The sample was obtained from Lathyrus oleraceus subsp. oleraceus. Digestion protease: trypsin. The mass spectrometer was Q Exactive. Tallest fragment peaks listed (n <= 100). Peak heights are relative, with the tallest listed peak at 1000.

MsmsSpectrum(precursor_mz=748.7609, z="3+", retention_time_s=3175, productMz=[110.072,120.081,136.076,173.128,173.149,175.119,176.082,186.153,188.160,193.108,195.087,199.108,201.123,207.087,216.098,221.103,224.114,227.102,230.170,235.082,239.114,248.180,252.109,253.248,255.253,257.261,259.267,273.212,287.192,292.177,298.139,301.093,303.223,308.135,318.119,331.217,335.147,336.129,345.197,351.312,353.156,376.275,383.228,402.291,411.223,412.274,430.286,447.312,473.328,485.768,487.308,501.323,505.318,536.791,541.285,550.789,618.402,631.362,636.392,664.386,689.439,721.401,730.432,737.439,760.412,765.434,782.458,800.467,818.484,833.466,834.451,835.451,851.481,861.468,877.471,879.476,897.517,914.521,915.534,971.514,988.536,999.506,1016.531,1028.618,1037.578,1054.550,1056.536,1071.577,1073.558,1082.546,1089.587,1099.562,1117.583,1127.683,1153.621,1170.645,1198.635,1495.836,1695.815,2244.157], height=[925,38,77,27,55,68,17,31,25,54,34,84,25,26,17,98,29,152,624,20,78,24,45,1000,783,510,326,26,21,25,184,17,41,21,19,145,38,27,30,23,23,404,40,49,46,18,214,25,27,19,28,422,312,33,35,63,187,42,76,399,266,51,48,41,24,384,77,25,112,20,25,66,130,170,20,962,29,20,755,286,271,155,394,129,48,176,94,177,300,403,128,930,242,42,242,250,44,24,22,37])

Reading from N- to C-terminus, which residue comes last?
K = lysine.

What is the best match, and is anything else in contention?
[TMT6plex]-TVAYTNHTVLPEALEK[TMT6plex]
Match probability: 99%

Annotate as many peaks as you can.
{"376.275": "y1 +K[TMT6plex]", "505.318": "y2 +E", "618.402": "y3 +L", "689.439": "y4 +A", "818.484": "y5 +E", "915.534": "y6 +P", "1028.618": "y7 +L", "1127.683": "y8 +V", "331.217": "b1 +[TMT6plex]-T", "430.286": "b2 +V", "501.323": "b3 +A", "664.386": "b4 +Y", "765.434": "b5 +T", "879.476": "b6 +N", "1016.531": "b7 +H", "1117.583": "b8 +T", "487.308": "y2-18", "800.467": "y5-18", "897.517": "y6-18", "412.274": "b2-18", "861.468": "b6-18", "999.506": "b7-17", "1198.635": "b9-18", "303.223": "a1", "402.291": "a2", "473.328": "a3", "636.392": "a4", "737.439": "a5", "851.481": "a6", "988.536": "a7", "1089.587": "a8", "173.128": "int(TV-28)", "199.108": "int(PE-28)", "201.123": "int(TV)", "216.098": "int(TN)", "221.103": "int(HT-18)", "224.114": "int(NH-28)", "227.102": "int(PE)", "239.114": "int(HT)", "252.109": "int(NH)", "298.139": "int(PEA)", "335.147": "int(TNH-18)", "353.156": "int(TNH)", "411.223": "int(LPEA)", "110.072": "H immonium", "136.076": "Y immonium", "230.170": "cleaved tag"}

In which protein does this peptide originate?
Alpha-1,4 glucan phosphorylase (KIW84_011729, A0A9D5BFS4, Pisum sativum), residues 438 to 453; the same sequence is also encoded elsewhere (other genes: 2).